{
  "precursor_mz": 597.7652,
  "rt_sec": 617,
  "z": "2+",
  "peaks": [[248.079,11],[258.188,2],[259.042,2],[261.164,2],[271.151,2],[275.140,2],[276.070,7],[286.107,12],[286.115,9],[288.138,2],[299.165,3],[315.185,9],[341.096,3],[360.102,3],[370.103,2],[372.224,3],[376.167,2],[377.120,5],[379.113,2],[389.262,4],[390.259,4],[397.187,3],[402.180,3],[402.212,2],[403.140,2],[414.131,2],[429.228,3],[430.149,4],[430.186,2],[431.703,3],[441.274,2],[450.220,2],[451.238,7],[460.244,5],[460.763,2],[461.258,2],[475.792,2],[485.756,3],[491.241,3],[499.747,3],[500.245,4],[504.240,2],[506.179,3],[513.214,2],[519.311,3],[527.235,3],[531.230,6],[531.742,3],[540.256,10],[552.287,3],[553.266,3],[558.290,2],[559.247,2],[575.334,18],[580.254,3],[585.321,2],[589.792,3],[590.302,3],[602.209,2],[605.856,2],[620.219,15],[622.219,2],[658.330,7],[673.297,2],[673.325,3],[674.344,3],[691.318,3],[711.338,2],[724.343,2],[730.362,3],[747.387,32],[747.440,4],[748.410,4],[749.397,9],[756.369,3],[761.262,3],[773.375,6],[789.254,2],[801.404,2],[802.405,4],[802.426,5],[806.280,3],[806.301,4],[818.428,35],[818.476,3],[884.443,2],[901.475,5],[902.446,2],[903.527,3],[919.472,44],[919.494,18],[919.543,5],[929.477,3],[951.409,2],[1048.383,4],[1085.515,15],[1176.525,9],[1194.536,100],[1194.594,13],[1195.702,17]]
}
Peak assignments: y2 +NK = 261.164, y3 +K = 389.262, y4 +W = 575.334, y6 +GD = 747.387, y7 +A = 818.428, y8 +T = 919.472, y8^2 = 460.244, y9^2 +C[+57.0215] = 540.256, b2 +DC[+57.0215] = 276.070, b3 +T = 377.120, b7 = 806.280, y3-NH3 = 372.224, y5-NH3 = 673.325, y6-NH3 = 730.362, y7-NH3 = 801.404, y8-H2O = 901.475, y8-NH3 = 902.446, y8-H2O^2 = 451.238, y9-NH3^2 = 531.742, b4-H2O = 430.149, parent = 1194.536, int. WKN = 429.228
Likeliest peptide: DC[+57.0215]TAGDWKNK, probability 0.99
Mods: carbamidomethylation on C2
Chemical formula: C49H75N15O18S
Precursor mass error: +1.9 ppm
Intensity explained: 48%
Cleavages seen: 7 of 9
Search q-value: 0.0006
Measured neutral mass: 1193.516 Da
Stretches of unproven order: G5-D6, N9-K10

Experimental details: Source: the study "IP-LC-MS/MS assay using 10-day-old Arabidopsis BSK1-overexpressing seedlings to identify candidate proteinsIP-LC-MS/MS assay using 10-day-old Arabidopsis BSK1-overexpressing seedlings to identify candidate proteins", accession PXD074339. This one is from Arabidopsis thaliana. The sample: material: seedlings; time: 10 days; extract: anti-GFP immunoprecipitation. The protease here was trypsin. Data were collected with CID fragmentation on timsTOF Pro.